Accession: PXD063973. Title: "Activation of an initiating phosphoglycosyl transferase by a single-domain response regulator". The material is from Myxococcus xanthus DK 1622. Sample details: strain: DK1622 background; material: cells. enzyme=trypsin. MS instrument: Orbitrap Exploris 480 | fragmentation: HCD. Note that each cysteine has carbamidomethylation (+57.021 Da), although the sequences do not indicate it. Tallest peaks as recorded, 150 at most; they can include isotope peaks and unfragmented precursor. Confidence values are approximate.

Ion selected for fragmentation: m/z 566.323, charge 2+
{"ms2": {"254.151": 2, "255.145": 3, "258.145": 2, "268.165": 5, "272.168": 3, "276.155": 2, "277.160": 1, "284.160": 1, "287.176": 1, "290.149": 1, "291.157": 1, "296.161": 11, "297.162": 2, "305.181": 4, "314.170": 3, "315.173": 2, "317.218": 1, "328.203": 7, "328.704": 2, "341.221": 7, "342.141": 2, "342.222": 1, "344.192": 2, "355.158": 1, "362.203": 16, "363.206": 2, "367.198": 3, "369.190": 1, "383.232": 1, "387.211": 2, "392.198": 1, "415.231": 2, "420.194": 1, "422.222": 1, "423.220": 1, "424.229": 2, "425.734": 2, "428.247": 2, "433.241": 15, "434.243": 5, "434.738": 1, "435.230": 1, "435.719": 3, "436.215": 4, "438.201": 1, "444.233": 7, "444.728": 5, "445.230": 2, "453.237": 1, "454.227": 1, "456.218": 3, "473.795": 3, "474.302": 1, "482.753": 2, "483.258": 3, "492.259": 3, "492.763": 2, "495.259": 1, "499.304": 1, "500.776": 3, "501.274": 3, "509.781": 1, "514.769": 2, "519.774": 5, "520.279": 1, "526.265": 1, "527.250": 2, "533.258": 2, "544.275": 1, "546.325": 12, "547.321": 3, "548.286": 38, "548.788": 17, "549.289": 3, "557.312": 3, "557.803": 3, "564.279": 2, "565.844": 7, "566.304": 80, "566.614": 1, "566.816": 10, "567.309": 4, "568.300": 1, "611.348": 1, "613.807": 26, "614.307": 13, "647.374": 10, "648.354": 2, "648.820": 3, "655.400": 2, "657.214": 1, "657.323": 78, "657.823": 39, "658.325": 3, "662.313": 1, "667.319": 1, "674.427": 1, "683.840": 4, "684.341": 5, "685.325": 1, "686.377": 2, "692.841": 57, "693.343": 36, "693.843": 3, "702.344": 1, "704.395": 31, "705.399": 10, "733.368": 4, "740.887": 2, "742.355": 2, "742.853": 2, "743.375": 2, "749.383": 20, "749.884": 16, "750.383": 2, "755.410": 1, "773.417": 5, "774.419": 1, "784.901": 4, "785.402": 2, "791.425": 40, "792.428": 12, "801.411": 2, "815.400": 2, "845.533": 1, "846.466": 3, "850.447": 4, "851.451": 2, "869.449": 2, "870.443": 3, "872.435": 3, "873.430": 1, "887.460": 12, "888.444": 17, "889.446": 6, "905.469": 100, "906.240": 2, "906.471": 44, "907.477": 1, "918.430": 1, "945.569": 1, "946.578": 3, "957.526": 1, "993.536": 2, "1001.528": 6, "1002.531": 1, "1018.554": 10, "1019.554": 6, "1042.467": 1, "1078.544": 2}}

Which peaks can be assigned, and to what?
305.181 -> y(3)+, 341.221 -> b(3)+, 342.222 -> b(3)+ iso1, 344.192 -> y(4)-H2O+, 362.203 -> y(4)+, 363.206 -> y(4)+ iso1, 387.211 -> y(9)-H2O++, 415.231 -> y(5)-H2O+, 428.247 -> b(4)+, 433.241 -> y(5)+, 434.243 -> y(5)+ iso1, 444.233 -> y(10)-H2O++, 444.728 -> y(10)-NH3++, 445.230 -> y(10)-NH3++ iso1, 453.237 -> y(10)++, 500.776 -> y(11)-H2O++, 501.274 -> y(11)-H2O++ iso1, 509.781 -> y(11)++, 546.325 -> y(6)+, 557.312 -> prec-H2O++, 557.803 -> prec-NH3++, 647.374 -> y(7)+, 686.377 -> y(8)-H2O+, 704.395 -> y(8)+, 705.399 -> y(8)+ iso1, 773.417 -> y(9)-H2O+, 774.419 -> y(9)-H2O+ iso1, 791.425 -> y(9)+, 792.428 -> y(9)+ iso1, 887.460 -> y(10)-H2O+, 888.444 -> y(10)-NH3+, 889.446 -> y(10)-NH3+ iso1, 905.469 -> y(10)+, 906.471 -> y(10)+ iso1, 907.477 -> y(10)+ iso2, 1001.528 -> y(11)-NH3+, 1002.531 -> y(11)-NH3+ iso1, 1018.554 -> y(11)+, 1019.554 -> y(11)+ iso1

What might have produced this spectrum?
LLNSGTLAGTGK (99%)

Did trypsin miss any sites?
Zero missed sites.

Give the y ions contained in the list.
y3, y4, y5, y6, y7, y8, y9, y10 and y11.

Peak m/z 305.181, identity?
m/z 305.181 represents y(3)+, namely the last 3 residues (TGK), charge 1+.

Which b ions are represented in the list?
b3 and b4.